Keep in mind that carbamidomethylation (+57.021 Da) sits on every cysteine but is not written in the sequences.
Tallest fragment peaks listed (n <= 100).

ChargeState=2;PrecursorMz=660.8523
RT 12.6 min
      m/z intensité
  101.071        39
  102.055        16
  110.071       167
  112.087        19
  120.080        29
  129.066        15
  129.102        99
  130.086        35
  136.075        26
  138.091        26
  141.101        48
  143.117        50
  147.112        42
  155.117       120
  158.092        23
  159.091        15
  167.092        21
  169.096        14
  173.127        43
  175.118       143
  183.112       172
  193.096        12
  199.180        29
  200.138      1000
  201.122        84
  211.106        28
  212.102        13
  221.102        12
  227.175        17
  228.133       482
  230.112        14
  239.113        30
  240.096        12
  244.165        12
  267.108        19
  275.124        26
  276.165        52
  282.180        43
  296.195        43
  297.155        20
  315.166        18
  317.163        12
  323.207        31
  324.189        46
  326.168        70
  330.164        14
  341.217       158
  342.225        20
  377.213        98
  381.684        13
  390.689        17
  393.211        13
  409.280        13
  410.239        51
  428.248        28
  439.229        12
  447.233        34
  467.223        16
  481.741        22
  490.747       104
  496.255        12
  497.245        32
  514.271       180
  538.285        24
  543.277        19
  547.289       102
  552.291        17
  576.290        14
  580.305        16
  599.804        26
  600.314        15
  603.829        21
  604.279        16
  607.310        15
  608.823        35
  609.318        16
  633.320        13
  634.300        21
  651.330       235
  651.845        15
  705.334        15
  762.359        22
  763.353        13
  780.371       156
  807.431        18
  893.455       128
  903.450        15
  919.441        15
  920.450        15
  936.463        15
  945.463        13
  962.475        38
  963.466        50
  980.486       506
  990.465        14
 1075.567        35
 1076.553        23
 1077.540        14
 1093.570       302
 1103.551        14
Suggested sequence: NLLSLEHHTTR
Match confidence: 99%
PTMs: none
Monoisotopic mass: 1319.6946 Da
Measured neutral mass: 1319.690 Da
Residues the ladder does not order: none
What each peak is: a2 200.138 | y8 980.486 | b2 228.133 | y9 1093.570 | y5 651.330 | y4 514.271 | internal LS-H2O 183.112 | imm H 110.071 | b3 341.217 | y6 780.371 | y1 175.118 | y7 893.455 | y8 2+ 490.747 | y9 2+ 547.289 | y3 377.213 | internal LS 201.122 | y5 2+ 326.168 | y2 276.165 | b4-H2O 410.239 | y8-NH3 963.466 | b3-NH3 324.189 | internal LS-CO 173.127 | y8-H2O 962.475 | y9-H2O 1075.567 | y7 2+ 447.233 | y4-NH3 497.245 | b3-H2O 323.207 | internal HT 239.113 | internal LL-CO 199.180 | b2-NH3 211.106 | b4 428.248 | internal HH 275.124 | y9-H2O 2+ 538.285 | y9-NH3 1076.553 | y1-NH3 158.092 | y8-H2O 2+ 481.741 | y6-H2O 762.359 | y10 2+ 603.829 | y5-NH3 634.300 | imm R-NH3 112.087 | internal EH 267.108 | b7 807.431 | y6 2+ 390.689 | internal LL 227.175 | imm E 102.055 | internal SLEH 467.223 | parent-H2O 2+ 651.845 | internal SLE 330.164 | y6-H2O 2+ 381.684 | y5-H2O 633.320 | internal HT-H2O 221.102 | y5-H2O 2+ 317.163

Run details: Protein digestion was performed with trypsin. Fragment spectra were generated by HCD and measured on Q Exactive HF.